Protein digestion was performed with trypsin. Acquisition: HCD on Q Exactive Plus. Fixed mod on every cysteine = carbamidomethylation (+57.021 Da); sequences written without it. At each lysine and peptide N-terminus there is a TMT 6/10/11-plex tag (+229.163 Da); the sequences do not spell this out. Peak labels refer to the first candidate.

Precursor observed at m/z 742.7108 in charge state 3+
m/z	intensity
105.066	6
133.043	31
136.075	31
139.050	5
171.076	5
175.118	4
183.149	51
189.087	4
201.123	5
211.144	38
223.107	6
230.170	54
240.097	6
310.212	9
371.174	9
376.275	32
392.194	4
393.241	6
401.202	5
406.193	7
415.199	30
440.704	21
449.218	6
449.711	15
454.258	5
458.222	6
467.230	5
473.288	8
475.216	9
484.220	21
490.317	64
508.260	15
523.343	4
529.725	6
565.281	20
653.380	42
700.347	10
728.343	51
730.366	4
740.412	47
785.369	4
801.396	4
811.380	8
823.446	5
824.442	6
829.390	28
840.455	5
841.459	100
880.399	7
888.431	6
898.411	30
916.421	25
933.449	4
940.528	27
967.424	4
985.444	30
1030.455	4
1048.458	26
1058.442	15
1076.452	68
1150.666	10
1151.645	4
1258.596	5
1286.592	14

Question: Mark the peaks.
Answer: y1 (376.28), y2 (490.32), y3 (653.38), y4 (740.41), y5 (841.46), y6 (940.53), y8 (1150.67), b2 (508.26), b3 (565.28), b4 (728.34), b5 (829.39), b6 (916.42), b7 (1076.45), b9 (1286.59), y2-NH3 (473.29), y5-H2O (823.45), b5-H2O (811.38), b6-H2O (898.41), b7-H2O (1058.44), a4 (700.35), a5 (801.40), a6 (888.43), a7 (1048.46), a9 (1258.60), int TS-H2O (171.08), int PL-CO (183.15), int TS (189.09), int VT (201.12), int PL (211.14), int PLV (310.21), int CPL (371.17), Imm-C(cam) (133.04), Imm-Y (136.08), whole tag (230.17)

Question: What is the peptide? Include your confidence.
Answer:
1. YDGYTSCPLVTSYNK - confident

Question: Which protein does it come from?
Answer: Sulfide:quinone oxidoreductase, mitochondrial (SQOR, A0A8V0YSC1), residues 378 to 392.

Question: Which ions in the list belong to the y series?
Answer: y1, y2, y3, y4, y5, y6 and y8.